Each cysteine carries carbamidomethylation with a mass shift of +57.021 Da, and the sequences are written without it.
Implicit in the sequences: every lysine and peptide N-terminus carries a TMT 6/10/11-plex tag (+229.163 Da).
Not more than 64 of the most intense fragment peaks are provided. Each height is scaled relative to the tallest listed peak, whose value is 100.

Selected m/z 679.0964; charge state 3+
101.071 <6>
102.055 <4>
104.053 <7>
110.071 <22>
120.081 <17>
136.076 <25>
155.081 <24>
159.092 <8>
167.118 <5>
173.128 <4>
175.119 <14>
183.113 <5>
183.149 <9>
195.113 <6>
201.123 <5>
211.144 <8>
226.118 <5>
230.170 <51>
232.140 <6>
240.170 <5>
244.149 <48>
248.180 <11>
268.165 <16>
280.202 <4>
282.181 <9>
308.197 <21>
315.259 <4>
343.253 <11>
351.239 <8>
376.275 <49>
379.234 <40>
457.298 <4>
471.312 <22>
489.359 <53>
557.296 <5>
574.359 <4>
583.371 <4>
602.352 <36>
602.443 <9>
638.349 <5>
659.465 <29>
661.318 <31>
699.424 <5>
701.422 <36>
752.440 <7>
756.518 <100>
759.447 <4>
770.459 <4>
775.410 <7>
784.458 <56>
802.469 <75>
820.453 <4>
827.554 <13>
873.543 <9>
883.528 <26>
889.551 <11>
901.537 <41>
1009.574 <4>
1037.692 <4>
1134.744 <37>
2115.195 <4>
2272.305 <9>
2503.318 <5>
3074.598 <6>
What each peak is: 101.07 [Imm-Q], 104.05 [Imm-M], 155.08 [internal PG], 167.12 [internal PP-CO], 173.13 [internal VT-CO], 183.11 [internal VT-H2O], 183.15 [internal PI-CO], 195.11 [internal PP], 201.12 [internal VT], 211.14 [internal PI], 226.12 [internal APG], 230.17 [whole tag], 268.17 [internal PGI], 282.18 [internal PIA], 308.20 [internal PPI], 315.26 [a1], 343.25 [b1], 376.28 [y1], 379.23 [internal PPIA], 471.31 [b2], 489.36 [y2], 574.36 [a3], 602.35 [b3], 602.44 [y3], 659.47 [y4], 701.42 [b4], 756.52 [y5], 784.46 [b5-H2O], 802.47 [b5], 827.55 [y6], 873.54 [a6], 883.53 [b6-H2O], 901.54 [b6], 1037.69 [y8], 1134.74 [y9]
Best match: LQMVTVPPIAPGILK
Match probability: 0.99
Molecular formula: C90[13C]8H169N19[15N]2O22S; Theoretical neutral mass: 2034.2681 Da; Error: -0.4 ppm; Bonds covered: 13 of 14; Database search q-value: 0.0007; From protein: Protein DOP1B (DOP1B, Q9Y3R5)

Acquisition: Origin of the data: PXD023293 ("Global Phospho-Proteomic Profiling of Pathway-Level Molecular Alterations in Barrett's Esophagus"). The biological source of the sample is Homo sapiens. Experimental condition: material: esophageal biopsy; multiplexed: Barrett's esophagus, paired adjacent normal and non-Barrett's control biopsies. Proteins were cut into peptides with trypsin. MS instrument: Q Exactive HF-X. Peaks come from MaxQuant's processed lists, in which most multiply charged fragments are given as 1+.